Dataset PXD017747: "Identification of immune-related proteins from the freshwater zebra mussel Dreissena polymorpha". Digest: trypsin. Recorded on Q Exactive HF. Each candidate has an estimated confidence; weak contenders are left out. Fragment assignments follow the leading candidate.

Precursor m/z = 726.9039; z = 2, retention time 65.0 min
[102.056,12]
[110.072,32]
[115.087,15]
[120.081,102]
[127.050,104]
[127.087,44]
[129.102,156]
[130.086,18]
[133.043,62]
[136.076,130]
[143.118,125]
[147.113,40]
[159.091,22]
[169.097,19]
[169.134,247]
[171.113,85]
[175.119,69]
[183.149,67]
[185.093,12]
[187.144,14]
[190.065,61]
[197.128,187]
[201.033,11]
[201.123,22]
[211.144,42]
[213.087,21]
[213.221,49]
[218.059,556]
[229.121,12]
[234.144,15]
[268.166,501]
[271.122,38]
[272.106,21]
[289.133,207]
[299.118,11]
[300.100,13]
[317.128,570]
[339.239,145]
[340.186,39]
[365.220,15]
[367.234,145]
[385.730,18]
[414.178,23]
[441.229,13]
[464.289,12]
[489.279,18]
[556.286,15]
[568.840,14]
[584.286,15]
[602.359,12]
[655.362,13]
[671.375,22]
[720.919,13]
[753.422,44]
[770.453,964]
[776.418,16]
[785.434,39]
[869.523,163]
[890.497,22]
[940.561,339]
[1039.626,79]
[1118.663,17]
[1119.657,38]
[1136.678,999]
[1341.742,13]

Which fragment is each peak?
175.119 = y1, 489.279 = y4, 602.359 = y5, 770.453 = y7, 385.730 = y7^2+, 869.523 = y8, 940.561 = y9, 1039.626 = y10, 1136.678 = y11, 568.840 = y11^2+, 218.059 = b2, 317.128 = b3, 414.178 = b4, 584.286 = b6, 753.422 = y7-NH3, 1118.663 = y11-H2O, 1119.657 = y11-NH3, 299.118 = b3-H2O, 133.043 = a1, 190.065 = a2, 289.133 = a3, 143.118 = int(VA-CO), 169.097 = int(PA), 169.134 = int(VP-CO), 171.113 = int(VA), 197.128 = int(VP), 201.123 = int(TV), 268.166 = int(PVA), 367.234 = int(VPVA), 464.289 = int(PVAVP)

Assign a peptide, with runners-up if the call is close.
1. C(cam)GVPVAVPALTVNR | near certain

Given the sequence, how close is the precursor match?
The deviation from the calculated m/z of 726.9032 is +0.9 ppm.

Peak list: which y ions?
y1, y4, y5, y7, y8, y9, y10 and y11.